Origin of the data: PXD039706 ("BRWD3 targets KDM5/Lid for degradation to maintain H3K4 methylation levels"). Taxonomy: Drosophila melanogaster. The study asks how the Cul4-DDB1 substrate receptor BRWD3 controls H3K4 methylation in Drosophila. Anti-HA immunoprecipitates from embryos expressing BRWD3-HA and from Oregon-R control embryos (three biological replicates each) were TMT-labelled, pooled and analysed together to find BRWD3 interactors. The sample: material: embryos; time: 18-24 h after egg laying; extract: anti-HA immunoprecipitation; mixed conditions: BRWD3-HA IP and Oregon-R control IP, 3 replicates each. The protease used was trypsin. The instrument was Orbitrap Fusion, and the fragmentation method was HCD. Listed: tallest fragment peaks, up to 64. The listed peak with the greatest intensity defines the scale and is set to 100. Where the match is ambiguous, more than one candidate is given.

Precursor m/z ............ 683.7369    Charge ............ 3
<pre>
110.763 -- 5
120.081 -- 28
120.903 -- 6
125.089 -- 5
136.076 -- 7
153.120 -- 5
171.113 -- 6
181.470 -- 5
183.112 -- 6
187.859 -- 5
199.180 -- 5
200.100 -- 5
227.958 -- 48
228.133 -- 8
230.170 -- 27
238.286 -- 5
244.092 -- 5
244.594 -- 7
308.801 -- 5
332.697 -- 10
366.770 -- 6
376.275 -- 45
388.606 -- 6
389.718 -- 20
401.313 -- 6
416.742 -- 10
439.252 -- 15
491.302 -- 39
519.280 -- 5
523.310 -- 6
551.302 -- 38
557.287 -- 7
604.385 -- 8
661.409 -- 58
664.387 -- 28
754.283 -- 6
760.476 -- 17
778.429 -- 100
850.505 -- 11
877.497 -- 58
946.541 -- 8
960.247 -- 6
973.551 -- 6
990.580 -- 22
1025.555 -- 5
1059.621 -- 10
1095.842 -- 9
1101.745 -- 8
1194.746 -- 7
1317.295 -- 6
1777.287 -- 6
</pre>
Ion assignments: 120.081 immonium F | 171.113 internal LG | 228.133 internal LN | 230.170 tag ion | 376.275 y1 | 491.302 y2 | 523.310 a3 | 551.302 b3 | 604.385 y3 | 661.409 y4 | 664.387 b4 | 760.476 y5 | 778.429 b5 | 877.497 b6 | 946.541 y7 | 973.551 b7-17 | 990.580 b7 | 1059.621 y8
Likeliest peptide: (tmt)-SSFLNVLLGEVGIDK(tmt) (prob. 0.99)
Modified residues: a TMT 6/10/11-plex tag on the N-terminus and a TMT 6/10/11-plex tag on K15; Formula: C88[13C]8H159N19[15N]2O27; Precursor mass error: -1.7 ppm; Source protein: LD17001p (rdog, Q961D3); Location: 492-506; Taxon: Drosophila melanogaster; Residues the ladder does not order: S1-F3, G9-E10